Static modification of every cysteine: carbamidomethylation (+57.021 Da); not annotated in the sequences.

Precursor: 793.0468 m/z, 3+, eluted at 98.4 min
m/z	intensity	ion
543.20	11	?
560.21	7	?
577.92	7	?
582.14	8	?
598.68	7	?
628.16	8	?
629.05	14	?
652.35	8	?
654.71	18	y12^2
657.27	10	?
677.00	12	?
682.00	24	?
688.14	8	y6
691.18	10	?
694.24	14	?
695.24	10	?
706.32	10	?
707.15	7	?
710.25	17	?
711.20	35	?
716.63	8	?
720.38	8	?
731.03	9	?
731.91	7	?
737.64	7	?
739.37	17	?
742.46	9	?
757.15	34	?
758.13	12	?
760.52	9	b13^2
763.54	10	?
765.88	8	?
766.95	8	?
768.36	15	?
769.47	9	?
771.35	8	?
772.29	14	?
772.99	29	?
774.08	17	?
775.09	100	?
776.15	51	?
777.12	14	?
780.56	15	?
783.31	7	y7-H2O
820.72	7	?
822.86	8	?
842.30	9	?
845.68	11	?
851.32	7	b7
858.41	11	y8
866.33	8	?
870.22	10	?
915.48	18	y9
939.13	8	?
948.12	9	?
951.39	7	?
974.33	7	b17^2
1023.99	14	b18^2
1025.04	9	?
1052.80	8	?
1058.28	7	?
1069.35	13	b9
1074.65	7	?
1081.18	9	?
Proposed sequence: YDDLSEQAFYMVGGIEEVIAK (very likely)
Molecular formula: C107H161N23O36S; Calculated monoisotopic mass: 2376.1195 Da; Backbone bonds with an ion: 7 of 20; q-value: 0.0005; Precursor neutral mass: 2376.119 Da; Residues whose order the peaks leave open: Y1-Q7, A8-F9, Y10-V12, G14-I15, I19-K21

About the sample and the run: Digestion: trypsin. Fragment ions were generated by CID. Expect fragment mass errors of up to 0.5 m/z.